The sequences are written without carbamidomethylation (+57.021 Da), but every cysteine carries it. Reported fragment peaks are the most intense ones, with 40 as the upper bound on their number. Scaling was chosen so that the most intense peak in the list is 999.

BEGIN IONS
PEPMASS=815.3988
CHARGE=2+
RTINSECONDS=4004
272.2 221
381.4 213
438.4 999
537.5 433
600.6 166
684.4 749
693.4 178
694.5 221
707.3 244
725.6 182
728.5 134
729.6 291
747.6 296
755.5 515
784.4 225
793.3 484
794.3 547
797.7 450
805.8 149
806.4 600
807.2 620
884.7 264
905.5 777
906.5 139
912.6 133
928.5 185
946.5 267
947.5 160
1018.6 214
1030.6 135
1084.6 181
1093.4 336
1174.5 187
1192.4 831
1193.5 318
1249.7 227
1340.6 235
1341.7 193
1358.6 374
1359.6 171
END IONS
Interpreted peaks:
381.4 → y3+
438.4 → y4+
537.5 → y5+
684.4 → y6+
728.5 → b7-H2O+
755.5 → y7+
806.4 → p-H2O++
884.7 → y8+
928.5 → b9-H2O+
946.5 → b9+
947.5 → b9+ M+1
1084.6 → y10+
1093.4 → b10+
1192.4 → b11+
1193.5 → b11+ M+1
1249.7 → b12+
Suggested sequence: AMTLEEAEAFVGAER(+6)
Estimated confidence: high
Calculated monoisotopic mass: 1628.7812 Da; Precursor error: +1.2 ppm; Intensity explained: 48%; Cleavages seen: 7 of 14; Observed mass: 1628.783 Da; Order not shown by the fragments: A1-E5, E6-A7, A13-R15

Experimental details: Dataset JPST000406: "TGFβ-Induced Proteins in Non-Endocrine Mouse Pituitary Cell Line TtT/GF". The origin of the sample is Mus musculus. The sample: strain: TtT/GF; material: cultured cells; silac mix: vehicle (light) and TGFβ (heavy); fraction: fraction 2. The protein sample was treated with trypsin for digestion. Acquisition was done on LTQ Orbitrap. Fragment m/z values are accurate only to about 0.5.